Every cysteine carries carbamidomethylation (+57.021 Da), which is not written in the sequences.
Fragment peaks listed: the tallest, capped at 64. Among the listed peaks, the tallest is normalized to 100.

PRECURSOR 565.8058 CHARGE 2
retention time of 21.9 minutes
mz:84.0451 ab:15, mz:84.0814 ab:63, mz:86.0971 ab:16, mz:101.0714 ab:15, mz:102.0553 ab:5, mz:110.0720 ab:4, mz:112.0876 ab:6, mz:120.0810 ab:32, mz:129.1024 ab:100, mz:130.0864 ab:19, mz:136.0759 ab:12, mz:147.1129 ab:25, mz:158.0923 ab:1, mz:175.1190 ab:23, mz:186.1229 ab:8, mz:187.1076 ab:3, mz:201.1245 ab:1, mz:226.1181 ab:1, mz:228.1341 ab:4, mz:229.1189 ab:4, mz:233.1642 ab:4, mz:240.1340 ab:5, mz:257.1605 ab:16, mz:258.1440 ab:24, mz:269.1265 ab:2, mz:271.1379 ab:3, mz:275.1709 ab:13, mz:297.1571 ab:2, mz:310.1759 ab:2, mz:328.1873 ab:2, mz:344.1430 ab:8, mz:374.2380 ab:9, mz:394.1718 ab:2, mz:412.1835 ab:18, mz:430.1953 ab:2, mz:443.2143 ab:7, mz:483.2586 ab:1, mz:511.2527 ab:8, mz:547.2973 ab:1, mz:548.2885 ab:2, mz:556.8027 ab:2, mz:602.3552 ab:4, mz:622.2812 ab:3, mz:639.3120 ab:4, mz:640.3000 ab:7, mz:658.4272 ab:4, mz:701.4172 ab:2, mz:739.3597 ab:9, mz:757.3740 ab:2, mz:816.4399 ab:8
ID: EGKDVEVVQK [almost certain]
Mods: none
Elemental formula: C48H83N13O18
Intensity explained: 73%
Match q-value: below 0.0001
Assignments: imm. E-H2O (84.05) | imm. K-NH3 (84.08) | imm. Q (101.07) | a1 (102.06) | y1-H2O (129.10) | y1-NH3 (130.09) | y1 (147.11) | y2-H2O (257.16) | y2-NH3 (258.14) | y2 (275.17) | b3-H2O (297.16) | internal VEV-H2O (310.18) | internal VEV (328.19) | internal DVE (344.14) | y3 (374.24) | b4-H2O (412.18) | b4 (430.20) | internal DVEV (443.21) | b5-H2O (511.25) | prec-H2O 2+ (556.80) | y5 (602.36) | b6-H2O (640.30) | y6 (701.42) | b7-H2O (739.36) | b7 (757.37) | y7 (816.44)

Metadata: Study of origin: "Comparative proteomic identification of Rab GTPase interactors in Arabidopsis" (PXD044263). The material is from Arabidopsis thaliana. The study sought candidate interactors of post-Golgi Rab GTPases in Arabidopsis roots. GFP-tagged RAB-A5c, RAB-A2a and RAB-G3f were pulled down with anti-GFP beads from crosslinked microsomes, with untagged wild-type Col-0 plants as control, about three replicates per line. Interactor lists were ranked by comparing the proteomes. The proteins were cleaved with trypsin. Instrument for these spectra: Q Exactive.